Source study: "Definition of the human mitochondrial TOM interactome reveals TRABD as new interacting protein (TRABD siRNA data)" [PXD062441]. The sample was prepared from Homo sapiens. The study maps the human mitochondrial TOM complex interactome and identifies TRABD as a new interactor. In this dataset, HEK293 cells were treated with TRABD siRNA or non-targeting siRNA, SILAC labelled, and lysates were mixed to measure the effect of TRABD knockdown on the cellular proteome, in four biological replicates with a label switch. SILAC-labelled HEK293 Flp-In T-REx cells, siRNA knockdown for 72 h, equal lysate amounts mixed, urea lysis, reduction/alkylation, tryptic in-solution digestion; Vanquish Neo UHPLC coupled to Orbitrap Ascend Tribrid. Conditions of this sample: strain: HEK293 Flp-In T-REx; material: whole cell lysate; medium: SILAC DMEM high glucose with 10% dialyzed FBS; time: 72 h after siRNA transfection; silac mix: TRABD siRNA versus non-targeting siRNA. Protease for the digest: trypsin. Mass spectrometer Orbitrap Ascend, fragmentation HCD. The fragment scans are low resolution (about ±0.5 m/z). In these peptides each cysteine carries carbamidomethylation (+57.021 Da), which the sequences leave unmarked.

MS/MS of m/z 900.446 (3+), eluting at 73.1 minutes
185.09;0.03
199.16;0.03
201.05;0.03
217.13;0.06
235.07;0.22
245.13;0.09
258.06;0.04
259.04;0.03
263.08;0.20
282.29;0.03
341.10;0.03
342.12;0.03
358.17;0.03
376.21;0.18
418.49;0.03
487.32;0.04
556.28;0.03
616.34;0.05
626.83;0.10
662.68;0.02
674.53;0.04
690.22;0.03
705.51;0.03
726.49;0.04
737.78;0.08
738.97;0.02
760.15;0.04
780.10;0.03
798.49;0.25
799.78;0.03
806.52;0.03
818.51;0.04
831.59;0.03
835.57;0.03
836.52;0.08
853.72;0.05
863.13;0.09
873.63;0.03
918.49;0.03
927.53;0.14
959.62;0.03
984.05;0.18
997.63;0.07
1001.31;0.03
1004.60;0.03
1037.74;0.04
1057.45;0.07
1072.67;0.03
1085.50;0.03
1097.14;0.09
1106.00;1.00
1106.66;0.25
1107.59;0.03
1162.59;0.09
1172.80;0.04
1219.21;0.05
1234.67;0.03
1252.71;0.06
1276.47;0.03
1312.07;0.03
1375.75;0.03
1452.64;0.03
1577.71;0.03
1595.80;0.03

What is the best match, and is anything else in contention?
1) DFLLPFLEEPMDTEADLQFR(+10)PR(+10) (secure)

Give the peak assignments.
| m/z | ion |
|---|---|
| 185.09 | y1 |
| 282.29 | y2 |
| 836.52 | y6 |
| 1252.71 | y10 |
| 626.83 | y10(2+) |
| 1595.80 | y13 |
| 798.49 | y13(2+) |
| 863.13 | y14(2+) |
| 927.53 | y15(2+) |
| 984.05 | y16(2+) |
| 1057.45 | y17(2+) |
| 1106.00 | y18(2+) |
| 1162.59 | y19(2+) |
| 1219.21 | y20(2+) |
| 263.08 | b2 |
| 376.21 | b3 |
| 1004.60 | y8-18 |
| 1234.67 | y10-18 |
| 1097.14 | y18-18(2+) |
| 358.17 | b3-18 |
| 235.07 | a2 |
| 245.13 | b2-18 or b4(2+) |

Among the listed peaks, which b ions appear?
b2 and b3.

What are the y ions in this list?
y1, y2, y6, y10, y13, y14, y15, y16, y17, y18, y19 and y20.

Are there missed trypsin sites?
Missed sites: 0.

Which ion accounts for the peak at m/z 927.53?
That peak, m/z 927.53, is y15(2+): the last 15 residues (EEPMDTEADLQFRPR), charge 2+.